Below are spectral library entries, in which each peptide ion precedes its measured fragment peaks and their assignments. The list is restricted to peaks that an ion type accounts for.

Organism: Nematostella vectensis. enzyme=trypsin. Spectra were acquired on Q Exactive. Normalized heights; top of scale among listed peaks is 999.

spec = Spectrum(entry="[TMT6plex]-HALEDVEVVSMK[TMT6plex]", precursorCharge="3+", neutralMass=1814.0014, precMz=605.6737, peakList=[(102.0548, 78, "Imm-E"), (104.0527, 13, "Imm-M"), (110.0711, 11, "Imm-H"), (171.1483, 40, "internal VV-CO"), (187.1068, 62, "internal VS"), (199.1430, 16, "internal VV"), (201.1223, 28, "internal VE-CO"), (215.1017, 19, "internal DV"), (229.1172, 43, "internal VE"), (230.1691, 136, "whole tag"), (245.0757, 15, "internal ED"), (344.1431, 17, "internal EDV"), (367.2273, 63, "b1"), (376.2740, 246, "y1"), (438.2642, 110, "b2"), (507.3137, 183, "y2"), (523.3530, 47, "a3"), (551.3477, 99, "b3"), (576.3343, 17, "y3-H2O"), (594.3452, 466, "y3"), (675.4022, 11, "y4-H2O"), (680.3895, 131, "b4"), (693.4127, 203, "y4"), (777.4055, 30, "b5-H2O"), (792.4813, 54, "y5"), (795.4156, 999, "b5"), (866.4894, 100, "a6"), (894.4840, 203, "b6"), (921.5229, 27, "y6"), (995.5309, 40, "a7"), (1005.5161, 18, "b7-H2O"), (1023.5258, 365, "b7"), (1122.5942, 35, "b8")])
Conf.: confident

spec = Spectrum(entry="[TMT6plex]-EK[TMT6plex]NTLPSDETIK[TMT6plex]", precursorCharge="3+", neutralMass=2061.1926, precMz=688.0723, peakList=[(157.0965, 32, "internal PS-CO"), (185.0914, 47, "internal PS"), (230.1694, 509, "whole tag"), (287.1907, 21, "y3-NH3++"), (300.1178, 66, "internal PSD"), (331.2171, 37, "a1"), (358.7377, 32, "b2++"), (359.2120, 57, "b1"), (376.2744, 457, "y1"), (429.1603, 34, "internal PSDE"), (489.3586, 169, "y2"), (500.7773, 18, "y7-H2O++"), (509.7830, 77, "y7++"), (530.2079, 36, "internal PSDET"), (571.3506, 27, "b6++"), (590.4055, 193, "y3"), (701.4364, 50, "y4-H2O"), (716.4664, 19, "b2"), (719.4476, 188, "y4"), (802.5167, 37, "a3"), (830.5107, 177, "b3"), (834.4736, 99, "y5"), (852.5004, 29, "y11++"), (903.5633, 504, "a4"), (913.5474, 146, "b4-H2O"), (921.5057, 136, "y6"), (931.5587, 999, "b4"), (1000.5401, 41, "y7-H2O"), (1016.6471, 722, "a5"), (1018.5588, 652, "y7"), (1026.6321, 79, "b5-H2O"), (1044.6422, 841, "b5"), (1131.6443, 29, "y8"), (1228.7297, 35, "b7"), (1343.7523, 240, "b8"), (1346.7225, 19, "y10"), (1472.7949, 88, "b9"), (1555.8344, 47, "b10-H2O"), (1573.8397, 83, "b10")])
Conf.: confident

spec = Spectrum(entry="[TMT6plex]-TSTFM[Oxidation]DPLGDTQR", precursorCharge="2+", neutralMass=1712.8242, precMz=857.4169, peakList=[(101.0708, 22, "Imm-Q"), (112.0867, 33, "Imm-R-NH3"), (120.0804, 28, "Imm-F"), (157.1076, 16, "y1-H2O"), (158.0917, 48, "y1-NH3"), (175.1181, 291, "y1"), (230.1691, 418, "whole tag"), (286.1498, 38, "y2-NH3"), (303.1759, 48, "y2"), (303.2214, 89, "a1"), (331.2161, 168, "b1"), (383.1907, 48, "internal DPLG"), (387.1967, 32, "y3-NH3"), (390.2531, 34, "a2"), (404.2233, 447, "y3"), (418.2478, 103, "b2"), (491.3003, 58, "a3"), (501.2849, 280, "b3-H2O"), (502.2231, 19, "y4-NH3"), (519.2515, 16, "y4"), (519.2951, 112, "b3"), (559.2442, 20, "y5-NH3"), (576.2706, 28, "y5"), (638.3677, 228, "a4"), (666.3626, 89, "b4"), (749.3998, 59, "b5-CH4SO"), (786.4062, 999, "y7"), (825.4166, 140, "precursor-CH4SO++"), (848.9086, 16, "precursor-NH3++"), (864.4250, 573, "b6-CH4SO"), (901.4324, 17, "y8"), (928.4221, 101, "b6"), (961.4765, 23, "b7-CH4SO"), (1074.5593, 20, "b8-CH4SO"), (1246.6107, 32, "b10-CH4SO"), (1319.6146, 20, "y12-CH4SO")])
Conf.: confident